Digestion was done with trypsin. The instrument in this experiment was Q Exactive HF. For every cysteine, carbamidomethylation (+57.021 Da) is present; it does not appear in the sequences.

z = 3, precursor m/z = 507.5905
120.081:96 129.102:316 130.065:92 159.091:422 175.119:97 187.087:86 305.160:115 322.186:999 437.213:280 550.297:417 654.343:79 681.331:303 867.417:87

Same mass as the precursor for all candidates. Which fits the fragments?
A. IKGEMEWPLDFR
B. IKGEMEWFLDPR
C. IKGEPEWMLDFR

Answer: C
Counting the matched b and y ions gives 4 for A, 1 for B and 7 for C.

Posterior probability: 0.98
Matched peaks: [(175.119, "y1"), (322.186, "y2"), (437.213, "y3"), (550.297, "y4"), (681.331, "y5"), (867.417, "y6"), (654.343, "b6"), (305.160, "y2-NH3"), (120.081, "F immonium"), (159.091, "W immonium")]